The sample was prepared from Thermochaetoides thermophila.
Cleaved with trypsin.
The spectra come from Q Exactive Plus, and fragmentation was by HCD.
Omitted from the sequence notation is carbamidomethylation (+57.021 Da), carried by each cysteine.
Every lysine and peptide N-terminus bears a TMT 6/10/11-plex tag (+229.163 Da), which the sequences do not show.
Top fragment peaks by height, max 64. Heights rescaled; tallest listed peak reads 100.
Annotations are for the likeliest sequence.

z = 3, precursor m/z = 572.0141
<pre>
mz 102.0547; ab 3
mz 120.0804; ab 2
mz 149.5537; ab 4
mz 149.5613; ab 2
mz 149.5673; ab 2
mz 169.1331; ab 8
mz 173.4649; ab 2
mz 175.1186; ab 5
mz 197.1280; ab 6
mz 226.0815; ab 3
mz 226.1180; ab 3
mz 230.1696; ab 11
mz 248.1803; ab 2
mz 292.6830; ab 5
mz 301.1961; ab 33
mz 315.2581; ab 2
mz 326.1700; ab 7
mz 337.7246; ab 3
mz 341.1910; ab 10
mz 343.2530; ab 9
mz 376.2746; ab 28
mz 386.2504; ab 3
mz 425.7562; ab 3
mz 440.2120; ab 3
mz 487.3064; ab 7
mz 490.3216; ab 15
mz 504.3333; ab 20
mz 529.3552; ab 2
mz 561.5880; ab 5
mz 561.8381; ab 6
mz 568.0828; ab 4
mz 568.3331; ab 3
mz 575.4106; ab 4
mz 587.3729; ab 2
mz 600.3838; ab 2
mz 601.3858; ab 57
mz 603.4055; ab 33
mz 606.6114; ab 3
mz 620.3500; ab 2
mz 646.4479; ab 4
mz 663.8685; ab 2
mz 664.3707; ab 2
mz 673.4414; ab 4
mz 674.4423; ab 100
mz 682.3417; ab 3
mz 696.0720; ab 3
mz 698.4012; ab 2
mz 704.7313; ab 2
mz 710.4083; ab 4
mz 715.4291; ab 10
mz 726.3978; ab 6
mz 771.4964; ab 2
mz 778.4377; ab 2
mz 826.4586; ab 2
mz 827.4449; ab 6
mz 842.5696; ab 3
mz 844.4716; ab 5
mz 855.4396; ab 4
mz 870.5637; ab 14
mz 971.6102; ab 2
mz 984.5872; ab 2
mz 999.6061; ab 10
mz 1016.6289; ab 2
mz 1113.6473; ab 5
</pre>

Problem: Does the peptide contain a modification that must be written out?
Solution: No modifications to list.

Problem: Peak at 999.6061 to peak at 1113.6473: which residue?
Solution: The step is 114.0412; asparagine (N) has residue mass 114.0429 and matches it.

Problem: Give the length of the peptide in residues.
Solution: Its length is 11 residues.

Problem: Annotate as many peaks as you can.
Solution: 102.0547 [imm E], 120.0804 [imm F], 169.1331 [int. PV-28], 197.1280 [int. PV], 226.1180 [int. PQ], 230.1696 [whole tag], 292.6830 [y3-17^2+], 301.1961 [y3^2+], 315.2581 [a1], 326.1700 [int. PVE], 343.2530 [b1], 376.2746 [y1], 440.2120 [int. PVEN], 487.3064 [y2-17], 490.3216 [b2], 504.3333 [y2], 575.4106 [a3], 601.3858 [y3], 603.4055 [b3], 646.4479 [a4], 674.4423 [b4], 698.4012 [y4-17], 715.4291 [y4], 771.4964 [b5], 826.4586 [y5-18], 827.4449 [y5-17], 842.5696 [a6], 844.4716 [y5], 870.5637 [b6], 971.6102 [a7], 999.6061 [b7], 1113.6473 [b8]

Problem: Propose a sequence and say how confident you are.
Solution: LFLAPVENPQK (0.99)

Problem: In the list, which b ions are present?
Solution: b1, b2, b3, b4, b5, b6, b7 and b8.

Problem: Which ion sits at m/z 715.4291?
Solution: m/z: 715.4291 | Ion: y4 | Description: the last 4 residues (NPQK), charge 1+